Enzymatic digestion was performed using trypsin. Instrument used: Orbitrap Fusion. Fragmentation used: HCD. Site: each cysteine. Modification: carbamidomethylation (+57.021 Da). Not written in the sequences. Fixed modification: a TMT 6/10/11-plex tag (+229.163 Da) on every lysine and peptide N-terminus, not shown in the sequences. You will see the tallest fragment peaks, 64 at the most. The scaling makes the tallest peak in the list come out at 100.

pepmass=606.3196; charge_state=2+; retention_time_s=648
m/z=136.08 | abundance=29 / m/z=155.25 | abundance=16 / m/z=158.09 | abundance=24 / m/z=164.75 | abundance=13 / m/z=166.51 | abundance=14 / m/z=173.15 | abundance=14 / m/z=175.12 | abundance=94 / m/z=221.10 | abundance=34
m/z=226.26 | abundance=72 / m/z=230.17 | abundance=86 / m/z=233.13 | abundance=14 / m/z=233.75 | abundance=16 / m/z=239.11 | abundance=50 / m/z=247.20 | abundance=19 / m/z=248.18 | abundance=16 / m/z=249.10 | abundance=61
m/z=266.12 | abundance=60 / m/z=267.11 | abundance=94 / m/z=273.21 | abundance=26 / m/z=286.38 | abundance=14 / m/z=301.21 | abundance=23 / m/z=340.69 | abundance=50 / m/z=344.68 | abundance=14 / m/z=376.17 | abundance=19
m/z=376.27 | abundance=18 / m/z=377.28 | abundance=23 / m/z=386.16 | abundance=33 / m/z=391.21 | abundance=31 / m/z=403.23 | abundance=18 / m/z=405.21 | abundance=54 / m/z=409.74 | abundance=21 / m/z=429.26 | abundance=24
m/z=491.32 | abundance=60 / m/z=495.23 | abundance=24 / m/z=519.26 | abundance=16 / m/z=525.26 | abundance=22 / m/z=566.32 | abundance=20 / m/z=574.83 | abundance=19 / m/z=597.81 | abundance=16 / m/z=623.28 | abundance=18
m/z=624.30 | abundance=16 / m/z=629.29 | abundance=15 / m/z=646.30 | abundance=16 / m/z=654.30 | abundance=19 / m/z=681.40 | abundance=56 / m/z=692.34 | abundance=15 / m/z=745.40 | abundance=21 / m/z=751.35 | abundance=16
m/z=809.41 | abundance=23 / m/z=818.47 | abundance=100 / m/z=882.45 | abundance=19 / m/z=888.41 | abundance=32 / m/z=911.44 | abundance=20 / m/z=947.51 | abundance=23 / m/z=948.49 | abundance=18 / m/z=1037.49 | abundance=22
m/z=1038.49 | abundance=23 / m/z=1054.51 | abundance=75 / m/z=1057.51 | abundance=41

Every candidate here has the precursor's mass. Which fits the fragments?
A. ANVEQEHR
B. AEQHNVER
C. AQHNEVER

C; AQHNEVER. The matched b and y ions number 4 for A, 7 for B and 10 for C.

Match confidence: 90%
Matched peaks: 175.12 is y1+ +R | 403.23 is y3+ +VE | 911.44 is y7+ | 301.21 is b1+ +A | 429.26 is b2+ +Q | 566.32 is b3+ +H | 340.69 is b4++ +N | 809.41 is b5+ +E | 405.21 is b5++ | 519.26 is b7++ +VE | 158.09 is y1-NH3+ | 629.29 is y5-NH3+ | 273.21 is a1+ | 597.81 is precursor-NH3++ | 230.17 is tag ion